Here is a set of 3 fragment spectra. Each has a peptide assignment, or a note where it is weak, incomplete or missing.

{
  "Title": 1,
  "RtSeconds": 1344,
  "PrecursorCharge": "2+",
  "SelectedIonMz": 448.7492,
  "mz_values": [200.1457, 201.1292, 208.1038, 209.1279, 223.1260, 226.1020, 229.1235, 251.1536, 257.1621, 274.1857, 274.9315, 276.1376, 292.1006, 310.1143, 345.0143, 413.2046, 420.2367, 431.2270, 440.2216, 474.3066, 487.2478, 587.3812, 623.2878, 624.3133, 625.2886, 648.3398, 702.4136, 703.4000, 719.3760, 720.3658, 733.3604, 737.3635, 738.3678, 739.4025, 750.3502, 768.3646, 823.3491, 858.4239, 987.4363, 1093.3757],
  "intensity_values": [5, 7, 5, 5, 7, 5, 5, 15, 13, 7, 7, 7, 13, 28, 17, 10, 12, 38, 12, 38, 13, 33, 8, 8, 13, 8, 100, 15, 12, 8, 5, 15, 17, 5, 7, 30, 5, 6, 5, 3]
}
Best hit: GHDITVVR [almost certain]
Calculated mass: 895.4876 Da
Error: -4.1 ppm
Bonds covered: 5 of 7
Fragment assignments:
274.1857  y2
474.3066  y4
587.3812  y5
702.4136  y6
420.2367  y7++
310.1143  b3
257.1621  y2-NH3
292.1006  b3-H2O

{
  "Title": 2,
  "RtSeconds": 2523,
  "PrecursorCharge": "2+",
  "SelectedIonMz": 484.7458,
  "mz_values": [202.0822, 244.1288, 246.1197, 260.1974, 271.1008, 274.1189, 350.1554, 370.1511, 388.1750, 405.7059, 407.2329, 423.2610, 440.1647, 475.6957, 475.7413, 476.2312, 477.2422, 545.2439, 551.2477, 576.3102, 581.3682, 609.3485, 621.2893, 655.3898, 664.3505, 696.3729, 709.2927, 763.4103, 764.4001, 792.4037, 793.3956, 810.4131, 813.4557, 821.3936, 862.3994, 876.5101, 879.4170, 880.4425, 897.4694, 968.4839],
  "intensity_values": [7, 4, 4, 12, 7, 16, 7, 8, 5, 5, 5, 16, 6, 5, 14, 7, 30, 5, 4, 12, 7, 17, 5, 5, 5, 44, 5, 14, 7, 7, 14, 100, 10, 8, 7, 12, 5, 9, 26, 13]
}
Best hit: ASNSWYIK [almost certain]
Calculated mass: 967.4763 Da
Error: +0.7 ppm
Bonds covered: 5 of 7
Fragment assignments:
260.1974  y2
423.2610  y3
609.3485  y4
696.3729  y5
810.4131  y6
405.7059  y6++
709.2927  b6
792.4037  y6-H2O
793.3956  y6-NH3
475.7413  precursor-H2O++
476.2312  precursor-NH3++
968.4839  precursor
202.0822  internal SN
274.1189  internal SW

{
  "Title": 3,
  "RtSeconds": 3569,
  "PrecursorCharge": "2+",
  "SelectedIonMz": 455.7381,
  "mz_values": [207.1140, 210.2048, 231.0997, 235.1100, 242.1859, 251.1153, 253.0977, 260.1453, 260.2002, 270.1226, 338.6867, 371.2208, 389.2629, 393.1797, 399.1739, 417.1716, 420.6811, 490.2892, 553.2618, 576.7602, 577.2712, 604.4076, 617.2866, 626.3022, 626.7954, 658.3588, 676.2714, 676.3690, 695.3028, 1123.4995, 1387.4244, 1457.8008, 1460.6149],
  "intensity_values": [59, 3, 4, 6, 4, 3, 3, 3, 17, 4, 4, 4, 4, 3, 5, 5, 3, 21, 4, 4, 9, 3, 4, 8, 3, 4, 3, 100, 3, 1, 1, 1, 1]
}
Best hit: SFWTELK [more likely than not]
Fragment assignments:
260.2002  y2
490.2892  y4
676.3690  y5
338.6867  y5++
235.1100  b2
242.1859  y2-H2O
658.3588  y5-H2O
207.1140  a2
231.0997  internal TE

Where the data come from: Sample source (organism): Oncorhynchus mykiss. Protease for the digest: trypsin. The instrument in this experiment was TripleTOF 5600.